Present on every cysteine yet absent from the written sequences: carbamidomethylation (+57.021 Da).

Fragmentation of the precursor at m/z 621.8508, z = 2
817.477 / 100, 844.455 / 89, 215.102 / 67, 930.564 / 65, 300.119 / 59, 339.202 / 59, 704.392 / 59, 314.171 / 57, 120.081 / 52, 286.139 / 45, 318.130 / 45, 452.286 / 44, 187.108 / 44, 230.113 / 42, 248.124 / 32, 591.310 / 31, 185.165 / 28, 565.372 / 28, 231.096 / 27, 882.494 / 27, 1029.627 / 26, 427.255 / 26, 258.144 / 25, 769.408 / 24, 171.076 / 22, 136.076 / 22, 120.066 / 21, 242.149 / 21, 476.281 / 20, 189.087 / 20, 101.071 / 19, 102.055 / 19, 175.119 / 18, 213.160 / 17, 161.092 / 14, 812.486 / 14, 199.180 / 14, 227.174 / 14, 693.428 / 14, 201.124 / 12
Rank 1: STELPLQIIQT
Match probability: 0.99
Alternatives: none
Chemical formula: C55H95N13O19; Calculated monoisotopic mass: 1241.6867 Da; Mass error: +0.3 ppm; Bonds covered: 7 of 10; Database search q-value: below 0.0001; Measured neutral mass: 1241.687 Da
Interpreted peaks: imm Q 101.071 | y1-H2O 102.055 | y1 120.066 | a2 161.092 | b2-H2O 171.076 | b2 189.087 | y2-H2O 230.113 | y2-NH3 231.096 | y2 248.124 | b3-H2O 300.119 | b3 318.130 | internal PLQ 339.202 | internal LPLQ 452.286 | internal PLQII 565.372 | internal PLQIIQ 693.428 | b7 769.408 | y7 812.486 | b8 882.494
Probably mixed in: DVVILLDSITR, 2+, precursor 622.37. Ions: y1 175.119 | b2 215.102 | b3 314.171 | b4 427.255 | y4 476.281 | y5 591.310 | y6 704.392 | y7 817.477 | y8 930.564 | y9 1029.627

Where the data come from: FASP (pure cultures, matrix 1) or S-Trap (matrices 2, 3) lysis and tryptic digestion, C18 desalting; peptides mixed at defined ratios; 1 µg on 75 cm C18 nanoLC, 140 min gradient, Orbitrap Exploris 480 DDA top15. Cleavage enzyme: trypsin. How were the spectra acquired? On Orbitrap Exploris 480, using HCD.